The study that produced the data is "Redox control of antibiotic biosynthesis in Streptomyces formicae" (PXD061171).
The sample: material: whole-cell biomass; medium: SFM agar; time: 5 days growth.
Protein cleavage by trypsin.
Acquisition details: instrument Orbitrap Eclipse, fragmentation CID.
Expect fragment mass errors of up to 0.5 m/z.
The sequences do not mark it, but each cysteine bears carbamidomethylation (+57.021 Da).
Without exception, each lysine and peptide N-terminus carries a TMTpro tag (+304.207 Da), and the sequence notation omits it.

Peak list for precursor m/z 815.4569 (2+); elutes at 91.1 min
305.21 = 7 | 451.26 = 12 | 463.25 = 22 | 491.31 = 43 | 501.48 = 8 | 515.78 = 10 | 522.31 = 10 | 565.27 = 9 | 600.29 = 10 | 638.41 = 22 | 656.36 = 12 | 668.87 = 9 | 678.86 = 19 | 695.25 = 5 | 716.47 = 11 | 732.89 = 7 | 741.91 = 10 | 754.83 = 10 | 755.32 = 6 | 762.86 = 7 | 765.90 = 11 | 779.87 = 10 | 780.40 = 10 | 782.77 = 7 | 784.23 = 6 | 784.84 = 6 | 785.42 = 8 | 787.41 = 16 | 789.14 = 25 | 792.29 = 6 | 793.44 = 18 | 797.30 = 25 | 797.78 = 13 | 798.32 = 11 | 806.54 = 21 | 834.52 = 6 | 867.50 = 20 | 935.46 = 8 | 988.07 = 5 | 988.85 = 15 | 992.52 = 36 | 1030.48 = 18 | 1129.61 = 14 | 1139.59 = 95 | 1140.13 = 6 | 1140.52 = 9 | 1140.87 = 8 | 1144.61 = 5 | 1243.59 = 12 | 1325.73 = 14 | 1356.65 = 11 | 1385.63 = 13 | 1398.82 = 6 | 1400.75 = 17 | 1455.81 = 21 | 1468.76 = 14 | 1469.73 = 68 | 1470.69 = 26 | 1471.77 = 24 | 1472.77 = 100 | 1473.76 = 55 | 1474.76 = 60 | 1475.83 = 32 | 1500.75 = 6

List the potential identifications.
{"WFGTAYVNIVR": "99%"}

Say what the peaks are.
a1 463.25
b1 491.31
y4 501.48
y5 600.29
b2 638.41
b3 695.25
parent-H2O^2+ 806.54
y7 834.52
b5 867.50
y8 935.46
y9 992.52
b6 1030.48
b7 1129.61
y10 1139.59
b8 1243.59
b9 1356.65
b10 1455.81